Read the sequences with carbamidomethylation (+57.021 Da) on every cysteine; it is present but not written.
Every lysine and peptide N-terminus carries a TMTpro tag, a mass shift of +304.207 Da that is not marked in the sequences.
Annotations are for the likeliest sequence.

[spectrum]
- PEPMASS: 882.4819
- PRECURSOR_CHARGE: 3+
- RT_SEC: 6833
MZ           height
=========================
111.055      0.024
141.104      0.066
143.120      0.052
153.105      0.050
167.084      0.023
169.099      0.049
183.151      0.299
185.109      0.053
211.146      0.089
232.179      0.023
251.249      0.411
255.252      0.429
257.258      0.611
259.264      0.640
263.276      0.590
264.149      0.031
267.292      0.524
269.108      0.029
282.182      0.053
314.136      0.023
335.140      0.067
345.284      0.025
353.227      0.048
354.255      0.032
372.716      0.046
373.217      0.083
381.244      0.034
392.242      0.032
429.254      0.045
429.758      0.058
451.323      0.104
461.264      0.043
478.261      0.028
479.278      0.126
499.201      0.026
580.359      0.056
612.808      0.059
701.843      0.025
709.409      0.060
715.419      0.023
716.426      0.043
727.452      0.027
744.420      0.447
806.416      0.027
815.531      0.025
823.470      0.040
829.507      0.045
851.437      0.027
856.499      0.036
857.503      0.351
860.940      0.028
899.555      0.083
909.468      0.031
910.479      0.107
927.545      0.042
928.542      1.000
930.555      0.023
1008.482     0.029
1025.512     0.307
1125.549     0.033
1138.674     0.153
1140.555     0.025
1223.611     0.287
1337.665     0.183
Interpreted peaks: 451.323 y1; 580.359 y2; 709.409 y3; 910.479 y5; 1025.512 y6; 1223.611 y8; 1337.665 y9; 392.242 b1; 479.278 b2; 744.420 b5; 857.503 b6; 928.542 b7; 1138.674 b9; 806.416 y4-NH3; 1008.482 y6-NH3; 461.264 b2-H2O; 716.426 a5; 829.507 a6; 282.182 internal PAI; 314.136 internal PTD
Top hit: SSPPAIAPLAVNPTDSNEEK
Chance of being right: 99%
Mods: only the fixed ones
Molecular formula: C103[13C]14H191N25[15N]4O39
Bonds covered: 13 of 19
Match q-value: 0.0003
Neutral mass: 2644.424 Da
Residues whose order the peaks leave open: P3-A5, P8-L9, A10-V11, P13-T14, S16-N17

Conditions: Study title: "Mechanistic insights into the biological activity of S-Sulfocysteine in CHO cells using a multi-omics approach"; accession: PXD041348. Sample organism: Cricetulus griseus. Sample conditions: run type: fraction series; strain: CHO-K1 GS; material: cells; extract: tryptic peptides, high pH reversed-phase fraction; fraction: fraction 2. Enzymatic digestion was performed using trypsin. MS used: timsTOF Pro.